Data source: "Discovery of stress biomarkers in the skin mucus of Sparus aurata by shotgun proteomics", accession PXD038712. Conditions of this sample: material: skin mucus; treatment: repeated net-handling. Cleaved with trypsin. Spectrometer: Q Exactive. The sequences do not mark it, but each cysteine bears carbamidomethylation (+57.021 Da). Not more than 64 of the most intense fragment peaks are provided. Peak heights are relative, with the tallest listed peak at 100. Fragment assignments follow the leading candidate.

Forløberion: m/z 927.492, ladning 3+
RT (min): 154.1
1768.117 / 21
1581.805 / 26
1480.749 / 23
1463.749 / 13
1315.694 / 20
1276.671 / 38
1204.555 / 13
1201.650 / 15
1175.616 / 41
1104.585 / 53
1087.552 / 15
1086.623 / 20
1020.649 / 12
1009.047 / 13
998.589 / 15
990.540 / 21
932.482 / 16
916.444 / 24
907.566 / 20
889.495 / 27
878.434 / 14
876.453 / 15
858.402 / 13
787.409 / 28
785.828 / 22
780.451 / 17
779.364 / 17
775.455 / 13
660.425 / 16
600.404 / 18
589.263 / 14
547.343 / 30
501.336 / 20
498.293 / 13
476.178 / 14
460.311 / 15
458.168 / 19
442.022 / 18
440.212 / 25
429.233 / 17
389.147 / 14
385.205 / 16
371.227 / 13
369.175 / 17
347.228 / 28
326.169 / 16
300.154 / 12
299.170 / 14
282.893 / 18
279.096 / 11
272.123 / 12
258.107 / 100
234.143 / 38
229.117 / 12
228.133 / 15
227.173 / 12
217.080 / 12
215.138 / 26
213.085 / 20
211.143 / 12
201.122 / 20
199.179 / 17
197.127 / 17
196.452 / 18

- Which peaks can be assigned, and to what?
  197.127 is int(LT-H2O), 199.179 is int(LL-CO), 201.122 is int(SL), 215.138 is int(LT), 227.173 is int(LL), 229.117 is int(LD), 234.143 is y2, 258.107 is b3, 272.123 is int(DVG), 347.228 is y3, 385.205 is int(LDVG), 389.147 is b4, 429.233 is int(SLLD), 458.168 is b5-H2O, 460.311 is y4, 476.178 is b5, 547.343 is y5, 589.263 is b6, 660.425 is y6, 775.455 is y7, 889.495 is y8, 916.444 is b9, 990.540 is y9, 1087.552 is y10-NH3, 1104.585 is y10, 1175.616 is y11, 1276.671 is y12, 1480.749 is y14, 1581.805 is y15

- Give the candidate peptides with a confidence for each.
  DAAMSLLDVGLLTGFTANTNDLSLLSK
Match probability: 90%

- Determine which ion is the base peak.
  The ion at m/z 258.107 is b3, corresponding to the first 3 residues (DAA), charge 1+.